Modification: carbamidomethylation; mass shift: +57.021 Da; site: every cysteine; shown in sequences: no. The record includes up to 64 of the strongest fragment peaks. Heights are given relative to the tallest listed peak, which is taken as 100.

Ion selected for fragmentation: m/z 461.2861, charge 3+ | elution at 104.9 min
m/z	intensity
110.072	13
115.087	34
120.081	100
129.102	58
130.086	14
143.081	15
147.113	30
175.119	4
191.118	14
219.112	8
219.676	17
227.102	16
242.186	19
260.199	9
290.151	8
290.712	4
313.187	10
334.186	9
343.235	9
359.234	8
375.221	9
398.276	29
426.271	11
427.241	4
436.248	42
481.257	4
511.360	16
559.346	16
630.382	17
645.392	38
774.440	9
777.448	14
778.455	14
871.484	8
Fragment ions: y1 147.113, y2 260.199, y6 645.392, y7 774.440, y8 871.484, y8++ 436.248, b2 242.186, b4 398.276, b5 511.360, y1-H2O 129.102, y1-NH3 130.086, y8-H2O++ 427.241
Hits:
* LKGVIPESQAVLK | 99%
Calculated mass: 1380.8341 Da; Explained intensity: 44%; Backbone bonds with an ion: 7 of 12; From protein: Septum site-determining protein MinD (minD, Q88M42); Neutral mass: 1380.836 Da
Probably co-isolated: AAFAAIVEK, charge 2, m/z 460.27; its peaks: b2 143.081, b3 290.151, y5 559.346, y6 630.382, y7 777.448

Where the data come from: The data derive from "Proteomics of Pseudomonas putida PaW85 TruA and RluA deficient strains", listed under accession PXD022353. Species: Pseudomonas putida KT2440. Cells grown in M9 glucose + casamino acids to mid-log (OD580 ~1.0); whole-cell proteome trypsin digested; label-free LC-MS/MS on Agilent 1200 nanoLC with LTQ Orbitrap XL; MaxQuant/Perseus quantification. Proteolytic enzyme: trypsin. Instrument = LTQ Orbitrap XL.